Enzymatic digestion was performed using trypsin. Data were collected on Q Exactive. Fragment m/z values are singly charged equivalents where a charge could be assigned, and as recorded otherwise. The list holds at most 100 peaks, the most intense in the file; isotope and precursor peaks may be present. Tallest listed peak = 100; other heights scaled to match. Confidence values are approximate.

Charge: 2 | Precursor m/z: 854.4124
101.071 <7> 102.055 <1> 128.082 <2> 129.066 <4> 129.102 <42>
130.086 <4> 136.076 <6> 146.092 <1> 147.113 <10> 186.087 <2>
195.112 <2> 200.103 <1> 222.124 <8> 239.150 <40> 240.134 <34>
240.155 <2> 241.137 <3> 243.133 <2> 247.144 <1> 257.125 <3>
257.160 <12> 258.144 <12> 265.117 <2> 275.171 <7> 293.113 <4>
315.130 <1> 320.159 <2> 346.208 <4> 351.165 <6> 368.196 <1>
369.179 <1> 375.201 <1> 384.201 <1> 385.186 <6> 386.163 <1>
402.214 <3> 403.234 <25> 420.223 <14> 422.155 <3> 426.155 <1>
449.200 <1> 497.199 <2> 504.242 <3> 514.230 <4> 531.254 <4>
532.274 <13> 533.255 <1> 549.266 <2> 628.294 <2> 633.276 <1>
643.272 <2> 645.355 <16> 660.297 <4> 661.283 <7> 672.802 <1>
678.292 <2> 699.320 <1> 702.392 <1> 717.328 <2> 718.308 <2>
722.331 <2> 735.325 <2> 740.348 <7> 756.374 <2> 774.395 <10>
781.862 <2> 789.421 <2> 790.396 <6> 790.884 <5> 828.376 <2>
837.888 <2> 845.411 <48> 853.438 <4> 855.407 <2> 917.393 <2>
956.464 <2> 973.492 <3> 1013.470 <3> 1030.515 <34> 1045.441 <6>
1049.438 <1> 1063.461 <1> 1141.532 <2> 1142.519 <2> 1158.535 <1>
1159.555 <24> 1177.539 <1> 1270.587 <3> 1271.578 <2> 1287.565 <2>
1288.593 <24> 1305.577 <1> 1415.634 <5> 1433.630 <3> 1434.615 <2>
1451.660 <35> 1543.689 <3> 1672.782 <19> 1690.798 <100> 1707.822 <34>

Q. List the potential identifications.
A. QKYEEGQAELEGAQK
Assignment confidence: almost certain, 99%
Also possible: none close

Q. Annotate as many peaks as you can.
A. 845.41: precursor-H2O^2, 129.10: y1-H2O, 239.15: b2-H2O, 1451.66: y13, 240.13: b2-NH3, 1030.52: y10, 1707.82: precursor, 1288.59: y12, 1159.56: y11, 645.36: y6, 420.22: b3, 532.27: y5, 258.14: y2-NH3, 257.16: b2, 774.40: y7, 147.11: y1, 275.17: y2, 101.07: a1, 661.28: b5-NH3, 136.08: Imm-Y, 1415.63: b13-H2O, 293.11: int YE, 130.09: y1-NH3, 531.25: b4-H2O, 346.21: y3, 660.30: b5-H2O, 129.07: int GA, 973.49: y9, 402.21: b3-H2O, 422.16: int YEE, 1270.59: y12-H2O, 1543.69: b14-H2O, 257.13: int GQA, 241.14: b2-NH3 13C, 917.39: b8-NH3, 265.12: int YE-CO, 549.27: b4, 717.33: b13^2, 186.09: int GQ, 243.13: int EL, 956.46: y9-NH3, 718.31: b6-NH3, 240.16: b2-H2O 13C, 735.33: b6, 781.86: y14-NH3^2, 1063.46: b9, 102.06: Imm-E, 386.16: int EGQA, 200.10: int QA, 1158.54: b10-H2O, 672.80: b12-H2O^2, 315.13: int EGQ

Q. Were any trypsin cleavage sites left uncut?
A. Cleavage did not occur after K2; the total is 1.